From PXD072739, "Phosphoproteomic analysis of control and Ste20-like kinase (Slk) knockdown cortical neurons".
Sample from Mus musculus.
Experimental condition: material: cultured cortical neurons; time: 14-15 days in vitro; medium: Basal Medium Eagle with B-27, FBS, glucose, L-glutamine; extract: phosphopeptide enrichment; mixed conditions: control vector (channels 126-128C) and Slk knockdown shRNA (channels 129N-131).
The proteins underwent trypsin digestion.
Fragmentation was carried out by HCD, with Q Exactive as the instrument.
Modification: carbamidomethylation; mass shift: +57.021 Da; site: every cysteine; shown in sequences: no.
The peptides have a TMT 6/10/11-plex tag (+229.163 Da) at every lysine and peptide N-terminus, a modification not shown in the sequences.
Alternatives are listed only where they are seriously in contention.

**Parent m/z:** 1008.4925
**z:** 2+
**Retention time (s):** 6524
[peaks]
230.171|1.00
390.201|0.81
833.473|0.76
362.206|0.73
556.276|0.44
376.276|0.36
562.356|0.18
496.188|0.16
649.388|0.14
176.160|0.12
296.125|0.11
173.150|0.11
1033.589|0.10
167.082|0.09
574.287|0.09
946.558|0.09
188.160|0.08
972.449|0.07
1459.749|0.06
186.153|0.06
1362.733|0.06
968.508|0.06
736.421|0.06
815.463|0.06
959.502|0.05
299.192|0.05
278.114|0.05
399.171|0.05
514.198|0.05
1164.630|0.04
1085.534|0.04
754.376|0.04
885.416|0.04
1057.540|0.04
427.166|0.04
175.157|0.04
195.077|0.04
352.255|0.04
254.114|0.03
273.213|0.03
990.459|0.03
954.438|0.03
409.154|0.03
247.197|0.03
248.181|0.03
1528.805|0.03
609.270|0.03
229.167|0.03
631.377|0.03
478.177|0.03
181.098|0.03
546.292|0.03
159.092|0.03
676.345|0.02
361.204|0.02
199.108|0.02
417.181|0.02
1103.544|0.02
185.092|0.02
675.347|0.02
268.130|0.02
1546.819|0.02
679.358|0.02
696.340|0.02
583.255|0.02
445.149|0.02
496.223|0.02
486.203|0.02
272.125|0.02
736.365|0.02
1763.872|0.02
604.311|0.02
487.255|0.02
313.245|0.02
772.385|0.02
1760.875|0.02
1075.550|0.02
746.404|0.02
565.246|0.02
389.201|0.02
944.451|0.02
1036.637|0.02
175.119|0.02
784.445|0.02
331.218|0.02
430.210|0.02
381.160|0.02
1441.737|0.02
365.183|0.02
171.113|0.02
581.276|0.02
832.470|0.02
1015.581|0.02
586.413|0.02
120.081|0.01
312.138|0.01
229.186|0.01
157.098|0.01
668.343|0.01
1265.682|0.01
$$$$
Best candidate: CPS(ph)PTMSLPSSWK
P(correct): 99%
Modifications: phosphorylation on S3 | Molecular formula: C80[13C]8H141N18[15N]2O27PS2 | Calculated monoisotopic mass: 2014.9663 Da | Precursor mass error: +2.0 ppm | Explained intensity: 71% | Backbone bonds with an ion: 12 of 12 | Protein's organism: Mus musculus
What each peak is:
- int. PS-CO, 157.098
- imm(W), 159.092
- int. PS-H2O, 167.082
- int. PT-CO, 171.113
- int. PT-H2O, 181.098
- int. PS, 185.092
- int. PT, 199.108
- whole tag, 230.171
- int. PSS-H2O, 254.114
- int. PSS, 272.125
- a1, 362.206
- y1, 376.276
- b1, 390.201
- int. PTMS, 417.181
- b2, 487.255
- b3-H3PO4, 556.276
- y2, 562.356
- y3-H2O, 631.377
- y3, 649.388
- y4, 736.421
- b5-H3PO4, 754.376
- y5-H2O, 815.463
- y5, 833.473
- b6-H3PO4, 885.416
- y6, 946.558
- p-H3PO4(2+), 959.502
- b7-H3PO4, 972.449
- y7-H2O, 1015.581
- y7, 1033.589
- b8-H3PO4, 1085.534
- y8, 1164.630
- y9, 1265.682
- y10, 1362.733
- y12-H3PO4, 1528.805